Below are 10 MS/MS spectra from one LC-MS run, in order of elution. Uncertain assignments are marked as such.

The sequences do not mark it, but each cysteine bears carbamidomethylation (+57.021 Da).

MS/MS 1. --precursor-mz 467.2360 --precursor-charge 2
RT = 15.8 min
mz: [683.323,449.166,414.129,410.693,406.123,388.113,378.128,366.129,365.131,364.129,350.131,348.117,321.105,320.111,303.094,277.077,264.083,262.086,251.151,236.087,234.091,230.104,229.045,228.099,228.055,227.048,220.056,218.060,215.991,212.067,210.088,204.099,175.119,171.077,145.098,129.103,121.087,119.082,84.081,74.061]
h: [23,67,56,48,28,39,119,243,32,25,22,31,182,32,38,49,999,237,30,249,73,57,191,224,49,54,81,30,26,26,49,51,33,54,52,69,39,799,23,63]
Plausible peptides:
- LHEQGHGR (confidence 0.35)
- none of these (confidence 0.65)
Fragment assignments: y1 at 175.119; b2 at 251.151; y7^2 at 410.693; y6 at 683.323

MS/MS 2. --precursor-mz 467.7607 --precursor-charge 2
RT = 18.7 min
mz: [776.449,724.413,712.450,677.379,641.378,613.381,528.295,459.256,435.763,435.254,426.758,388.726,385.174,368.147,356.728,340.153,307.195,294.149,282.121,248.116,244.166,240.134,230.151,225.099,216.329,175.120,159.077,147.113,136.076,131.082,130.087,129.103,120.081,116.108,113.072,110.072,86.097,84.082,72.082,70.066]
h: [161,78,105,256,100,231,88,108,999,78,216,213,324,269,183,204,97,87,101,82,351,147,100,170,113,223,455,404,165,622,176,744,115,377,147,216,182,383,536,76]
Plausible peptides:
- GTVNRLM[Oxidation]K (confidence 0.85)
- none of these (confidence 0.15)
Modified residues: oxidation on M7
Chemical formula: C38H71N13O12S
Bond coverage: 5 of 7
Protein match: Uncharacterized protein (Esi_0000_0488, D8LBJ4)
Protein positions: 18-25
Fragment assignments: immonium V at 72.082; immonium K-NH3 at 84.082; immonium L/I at 86.097; y1-H2O at 129.103; y1-NH3 at 130.087; a2 at 131.082; y1 at 147.113; b2 at 159.077; a3 at 230.151; b3-H2O at 240.134; y2 at 294.149; y6-CH4SO^2 at 356.728; y6^2 at 388.726; precursor-CH4SO^2 at 435.763; b5 at 528.295; a6 at 613.381; b6 at 641.378; y5 at 677.379; y6-CH4SO at 712.450; b7-CH4SO at 724.413; y6 at 776.449

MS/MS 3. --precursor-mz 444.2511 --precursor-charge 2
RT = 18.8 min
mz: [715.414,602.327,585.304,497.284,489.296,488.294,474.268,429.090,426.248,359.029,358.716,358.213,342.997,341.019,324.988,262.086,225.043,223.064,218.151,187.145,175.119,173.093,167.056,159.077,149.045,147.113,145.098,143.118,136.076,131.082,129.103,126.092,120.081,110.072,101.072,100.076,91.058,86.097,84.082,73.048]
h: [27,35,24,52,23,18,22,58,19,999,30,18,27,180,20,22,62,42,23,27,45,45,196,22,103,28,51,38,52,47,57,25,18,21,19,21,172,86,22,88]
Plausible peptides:
- TALQVAER (confidence 0.60)
- none of these (confidence 0.40)
Fragment assignments: immonium L/I at 86.097; immonium Q at 101.072; a2 at 145.098; b2 at 173.093; y1 at 175.119; y6^2 at 358.213; y4 at 474.268; y5-NH3 at 585.304; y5 at 602.327; y6 at 715.414

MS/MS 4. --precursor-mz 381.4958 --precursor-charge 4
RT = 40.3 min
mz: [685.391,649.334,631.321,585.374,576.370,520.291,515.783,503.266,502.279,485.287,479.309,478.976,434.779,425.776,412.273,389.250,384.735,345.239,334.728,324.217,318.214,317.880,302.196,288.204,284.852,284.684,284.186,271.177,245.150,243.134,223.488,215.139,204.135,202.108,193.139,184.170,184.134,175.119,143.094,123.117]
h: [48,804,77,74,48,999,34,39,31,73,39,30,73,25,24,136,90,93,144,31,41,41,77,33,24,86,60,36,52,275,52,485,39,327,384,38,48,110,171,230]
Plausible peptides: no confident match

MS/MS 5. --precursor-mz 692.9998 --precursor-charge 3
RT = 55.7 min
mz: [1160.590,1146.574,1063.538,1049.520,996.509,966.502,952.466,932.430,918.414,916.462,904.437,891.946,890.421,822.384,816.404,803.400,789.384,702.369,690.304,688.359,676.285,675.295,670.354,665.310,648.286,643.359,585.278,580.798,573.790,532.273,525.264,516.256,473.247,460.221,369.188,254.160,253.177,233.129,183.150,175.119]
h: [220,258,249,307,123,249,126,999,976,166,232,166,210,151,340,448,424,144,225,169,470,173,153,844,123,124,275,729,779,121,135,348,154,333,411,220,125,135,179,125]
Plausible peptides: none found

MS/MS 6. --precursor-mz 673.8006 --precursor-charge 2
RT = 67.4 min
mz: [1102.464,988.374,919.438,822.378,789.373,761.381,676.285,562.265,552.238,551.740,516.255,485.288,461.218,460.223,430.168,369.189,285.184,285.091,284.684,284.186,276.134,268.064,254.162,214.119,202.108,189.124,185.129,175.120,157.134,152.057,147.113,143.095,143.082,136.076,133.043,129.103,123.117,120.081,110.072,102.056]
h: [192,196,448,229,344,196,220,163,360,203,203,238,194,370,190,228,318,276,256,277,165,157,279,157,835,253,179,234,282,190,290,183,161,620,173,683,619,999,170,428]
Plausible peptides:
- FQTGDYM[Oxidation]EVAIG (confidence 0.65)
- none of these (confidence 0.35)
Fragment assignments: immonium E at 102.056; immonium F at 120.081; immonium Y at 136.076; y2 at 189.124; b2 at 276.134; b8 at 988.374

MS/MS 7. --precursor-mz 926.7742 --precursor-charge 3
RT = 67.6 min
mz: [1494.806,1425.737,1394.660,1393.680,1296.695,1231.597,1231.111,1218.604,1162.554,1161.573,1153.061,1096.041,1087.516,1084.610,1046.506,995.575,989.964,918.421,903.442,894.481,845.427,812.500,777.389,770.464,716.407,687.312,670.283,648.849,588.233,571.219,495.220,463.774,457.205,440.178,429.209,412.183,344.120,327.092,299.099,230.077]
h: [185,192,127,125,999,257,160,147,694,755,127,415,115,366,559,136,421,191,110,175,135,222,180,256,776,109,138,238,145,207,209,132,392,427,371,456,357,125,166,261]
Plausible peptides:
- GGDNIMVLCD[Methyl]TYEPDGTPLPTNTRK (confidence 0.99)
Modified residues: methylation on D10
Chemical formula: C117H188N32O42S2
Bond coverage: 12 of 24
Protein match: Glutamine synthetase (Esi_0188_0004, D7FPA6)
Protein positions: 96-120
Fragment assignments: b3 at 230.077; b4-NH3 at 327.092; b4 at 344.120; a5 at 429.209; b5-NH3 at 440.178; b5 at 457.205; y8^2 at 463.774; b6-NH3 at 571.219; y12^2 at 648.849; b7-NH3 at 670.283; b7 at 687.312; y6 at 716.407; y15^2 at 845.427; y17^2 at 989.964; y18^2 at 1046.506; y10 at 1084.610; y19^2 at 1096.041; y12 at 1296.695; y13 at 1425.737

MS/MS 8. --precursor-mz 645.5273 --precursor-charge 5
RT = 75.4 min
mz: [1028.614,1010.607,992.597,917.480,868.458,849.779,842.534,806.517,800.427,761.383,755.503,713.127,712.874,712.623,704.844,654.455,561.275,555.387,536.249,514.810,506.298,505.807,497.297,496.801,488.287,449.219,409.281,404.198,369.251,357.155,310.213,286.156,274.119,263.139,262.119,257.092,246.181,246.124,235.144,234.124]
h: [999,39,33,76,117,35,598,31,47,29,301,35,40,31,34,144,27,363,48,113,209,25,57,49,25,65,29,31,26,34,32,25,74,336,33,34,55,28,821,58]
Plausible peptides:
- NFDPFGFSEARPENLLFFREAEIKHGR (confidence 0.60)
- none of these (confidence 0.40)
Fragment assignments: a2 at 234.124; b2 at 262.119; y4 at 497.297; y20^3 at 800.427; y22^3 at 868.458; y23^3 at 917.480
Probable co-eluting peptide: YVWSTVPLVVK, charge 2, m/z 645.88; its peaks: y2 at 246.181; b2 at 263.139; b3 at 449.219; b4 at 536.249; y5 at 555.387; y6 at 654.455; y7 at 755.503; y8 at 842.534; y9 at 1028.614

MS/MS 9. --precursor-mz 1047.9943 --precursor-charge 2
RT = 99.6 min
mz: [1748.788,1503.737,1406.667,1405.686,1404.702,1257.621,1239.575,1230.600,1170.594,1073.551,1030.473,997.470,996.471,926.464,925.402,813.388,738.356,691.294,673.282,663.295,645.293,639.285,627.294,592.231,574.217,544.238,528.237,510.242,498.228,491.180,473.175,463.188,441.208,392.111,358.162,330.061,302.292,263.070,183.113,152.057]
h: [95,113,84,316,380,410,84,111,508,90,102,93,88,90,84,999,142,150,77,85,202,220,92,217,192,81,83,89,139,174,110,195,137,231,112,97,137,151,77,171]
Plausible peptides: unassigned

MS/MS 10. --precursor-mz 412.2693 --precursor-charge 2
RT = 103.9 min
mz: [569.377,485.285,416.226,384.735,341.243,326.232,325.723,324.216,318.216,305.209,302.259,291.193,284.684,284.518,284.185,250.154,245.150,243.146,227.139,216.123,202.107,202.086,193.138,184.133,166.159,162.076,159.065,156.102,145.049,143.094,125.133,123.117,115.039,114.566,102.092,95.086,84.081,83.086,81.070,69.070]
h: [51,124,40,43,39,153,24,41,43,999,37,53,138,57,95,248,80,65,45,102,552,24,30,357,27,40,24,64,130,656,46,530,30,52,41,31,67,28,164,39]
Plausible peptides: no reliable match

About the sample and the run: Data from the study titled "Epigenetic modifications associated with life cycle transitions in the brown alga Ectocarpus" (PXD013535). The sample is from Ectocarpus siliculosus. Experimental condition: strain: Ec32; material: histones from isolated nuclei; extract: acid-extracted histones, SDS-PAGE gel band, protease digest. Cleavage enzyme: trypsin. Acquired on Q Exactive HF-X with HCD.